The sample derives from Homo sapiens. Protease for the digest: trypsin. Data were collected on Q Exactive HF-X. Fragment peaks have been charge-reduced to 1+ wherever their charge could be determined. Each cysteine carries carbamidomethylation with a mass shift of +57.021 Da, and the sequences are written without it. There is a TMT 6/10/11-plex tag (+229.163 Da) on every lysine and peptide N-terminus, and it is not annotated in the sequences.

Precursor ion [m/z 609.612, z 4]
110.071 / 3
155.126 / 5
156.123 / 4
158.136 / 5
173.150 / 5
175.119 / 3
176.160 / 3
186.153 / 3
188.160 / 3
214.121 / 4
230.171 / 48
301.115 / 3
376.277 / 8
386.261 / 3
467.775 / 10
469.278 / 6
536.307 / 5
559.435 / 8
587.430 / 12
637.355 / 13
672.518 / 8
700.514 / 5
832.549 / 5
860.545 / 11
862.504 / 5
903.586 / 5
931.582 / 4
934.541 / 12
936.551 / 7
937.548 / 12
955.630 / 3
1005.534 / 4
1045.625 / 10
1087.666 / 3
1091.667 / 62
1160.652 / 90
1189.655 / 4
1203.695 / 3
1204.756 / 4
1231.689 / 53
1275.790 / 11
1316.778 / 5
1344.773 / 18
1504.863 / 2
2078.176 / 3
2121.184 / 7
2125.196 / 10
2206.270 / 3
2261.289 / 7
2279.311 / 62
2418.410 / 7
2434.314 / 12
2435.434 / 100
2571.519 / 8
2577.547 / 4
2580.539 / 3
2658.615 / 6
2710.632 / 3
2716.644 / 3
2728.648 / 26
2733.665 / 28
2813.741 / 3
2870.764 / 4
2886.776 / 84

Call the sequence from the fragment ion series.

The 4+ precursor at m/z 609.612 corresponds to a neutral mass of 2434.419 Da.

y ladder, read from the C-terminal end, beginning with water plus a proton (19.018):
y1 376.277: +357.259 = K(+229.16)
y2 536.307: +160.030 = C(+57.02)
y3 637.355: +101.048 = T
y5 1091.667: +454.312 = a gap (could be K(+229.16) + P, in either order)
y6 1204.756: +113.089 = L/I
y7 1275.790: +71.034 = A
y9 1504.863: +229.073 = a gap (could be D + N, in either order)
From the last y ion to the intact peptide (MH+): 930.56 = residues left unassigned

Reading from the N-terminal end, the b series starts at a proton (1.007):
b1 587.430: +586.423 = K(+229.16) with the terminal +229.16
b2 700.514: +113.084 = L/I
b3 860.545: +160.031 = C(+57.02)
b4 931.582: +71.037 = A
b5 1045.625: +114.043 = N
b6 1160.652: +115.027 = D
b7 1231.689: +71.037 = A
b8 1344.773: +113.084 = L/I

Putting the steps together: KLCANDAL[gap 454.312]TCK. This is not a full sequence. Each L may be isoleucine.

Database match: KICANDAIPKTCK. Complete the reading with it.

- PK[+229.1629]: calculated 454.311, observed 454.312
Total: 2434.421 Da calculated, 2434.419 Da from the precursor.

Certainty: near certain, 99%
Fragment ions: whole tag = 230.171, int(AND) = 301.115, y1 = 376.277, y2 = 536.307, a1 = 559.435, b1 = 587.430, y3 = 637.355, a2 = 672.518, b2 = 700.514, a3 = 832.549, b3 = 860.545, a4 = 903.586, b4 = 931.582, b5 = 1045.625, y5 = 1091.667, b6 = 1160.652, a7 = 1203.695, y6 = 1204.756, b7 = 1231.689, y7 = 1275.790, a8 = 1316.778, b8 = 1344.773, y9 = 1504.863, prec = 2435.434